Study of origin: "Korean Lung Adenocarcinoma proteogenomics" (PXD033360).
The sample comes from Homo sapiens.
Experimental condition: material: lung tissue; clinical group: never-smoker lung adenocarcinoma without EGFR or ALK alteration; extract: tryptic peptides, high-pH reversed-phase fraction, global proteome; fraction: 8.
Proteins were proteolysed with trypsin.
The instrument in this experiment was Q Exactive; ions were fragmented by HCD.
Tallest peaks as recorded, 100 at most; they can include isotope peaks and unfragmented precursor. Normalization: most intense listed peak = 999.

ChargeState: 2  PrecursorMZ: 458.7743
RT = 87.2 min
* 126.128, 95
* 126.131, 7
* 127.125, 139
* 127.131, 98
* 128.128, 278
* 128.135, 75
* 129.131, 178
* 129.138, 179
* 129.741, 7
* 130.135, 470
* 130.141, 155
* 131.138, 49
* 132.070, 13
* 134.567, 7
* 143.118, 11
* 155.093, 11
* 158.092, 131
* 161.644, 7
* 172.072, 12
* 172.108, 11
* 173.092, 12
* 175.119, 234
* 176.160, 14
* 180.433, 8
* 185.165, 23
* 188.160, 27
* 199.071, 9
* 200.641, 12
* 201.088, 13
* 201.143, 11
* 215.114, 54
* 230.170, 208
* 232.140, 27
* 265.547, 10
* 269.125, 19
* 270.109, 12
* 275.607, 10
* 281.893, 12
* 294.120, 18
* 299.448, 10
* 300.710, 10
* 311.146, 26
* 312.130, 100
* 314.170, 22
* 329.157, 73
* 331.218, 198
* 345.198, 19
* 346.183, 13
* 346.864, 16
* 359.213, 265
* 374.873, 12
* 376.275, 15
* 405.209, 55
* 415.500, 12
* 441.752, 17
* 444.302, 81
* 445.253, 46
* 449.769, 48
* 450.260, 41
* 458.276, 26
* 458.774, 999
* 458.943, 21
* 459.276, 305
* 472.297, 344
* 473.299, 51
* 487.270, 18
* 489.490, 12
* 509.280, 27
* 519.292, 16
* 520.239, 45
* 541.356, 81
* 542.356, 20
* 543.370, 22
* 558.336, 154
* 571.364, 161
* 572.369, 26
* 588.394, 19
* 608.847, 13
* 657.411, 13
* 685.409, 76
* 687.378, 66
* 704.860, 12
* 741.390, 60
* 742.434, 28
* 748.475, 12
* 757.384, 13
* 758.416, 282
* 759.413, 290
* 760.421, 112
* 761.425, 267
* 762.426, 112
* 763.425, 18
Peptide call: (tmt)-ELAAAGR
Chance of being right: 0.50
Measured neutral mass: 915.534 Da
Annotation: 175.119: y1; 232.140: y2; 445.253: y5; 558.336: y6; 359.213: b1; 472.297: b2; 685.409: b5; 742.434: b6; 158.092: y1-NH3; 215.114: y2-NH3; 331.218: a1; 444.302: a2; 657.411: a5; 449.769: parent-H2O^2; 450.260: parent-NH3^2; 458.774: parent^2; 230.170: intact tag; 126.128: tag reporter; 126.131: tag reporter; 127.125: tag reporter; 127.131: tag reporter; 128.128: tag reporter; 128.135: tag reporter; 129.131: tag reporter; 129.138: tag reporter; 130.135: tag reporter; 130.141: tag reporter; 131.138: tag reporter; 459.276: parent^2 13C; 473.299: b2 13C